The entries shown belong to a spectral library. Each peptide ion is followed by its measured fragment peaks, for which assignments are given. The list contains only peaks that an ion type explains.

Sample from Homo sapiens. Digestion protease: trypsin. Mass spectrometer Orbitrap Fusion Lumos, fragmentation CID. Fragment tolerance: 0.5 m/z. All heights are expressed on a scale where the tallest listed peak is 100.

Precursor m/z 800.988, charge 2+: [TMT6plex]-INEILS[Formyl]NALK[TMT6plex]
m=792.44 i=100 prec-H2O^2, m=586.38 i=85 b3
m=1258.85 i=85 y9, m=902.65 i=73 y6
m=699.53 i=65 b4, m=1015.74 i=55 y7
m=1225.83 i=51 b9, m=376.26 i=48 y1
m=1112.74 i=45 b8, m=789.57 i=38 y5
m=812.55 i=32 b5, m=343.30 i=28 b1
m=1144.80 i=26 y8, m=489.41 i=24 y2
m=543.47 i=24 y3-NH3, m=771.49 i=21 y5-H2O
m=674.55 i=19 y4, m=1041.64 i=17 b7
m=560.41 i=16 y3, m=457.35 i=16 b2
m=558.41 i=15 a3
Match confidence: fairly confident, 90%

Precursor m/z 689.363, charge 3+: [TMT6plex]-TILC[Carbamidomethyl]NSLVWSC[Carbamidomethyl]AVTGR
m=918.21 i=100 b14^2, m=867.65 i=89 b13^2
m=936.54 i=64 y8, m=565.94 i=56 b8^2
m=1130.74 i=41 b8, m=750.48 i=35 y7
m=333.27 i=34 y3, m=658.98 i=34 b9^2
m=818.11 i=25 b12^2, m=1031.69 i=25 b7
m=663.42 i=25 y6, m=516.42 i=24 b7^2
m=459.96 i=24 y8-H2O^2 or b6^2, m=1035.61 i=21 y9
m=468.83 i=16 y8^2, m=432.35 i=15 y4
m=557.41 i=14 b3, m=232.20 i=14 y2
m=937.56 i=13 y8 13C, m=518.38 i=12 y9^2
m=702.55 i=12 b10^2, m=900.59 i=12 b6-H2O
m=503.34 i=10 y5, m=1316.84 i=9 b9
m=1131.77 i=5 b8 13C, m=539.38 i=5 b3-H2O
Match confidence: confident, 99%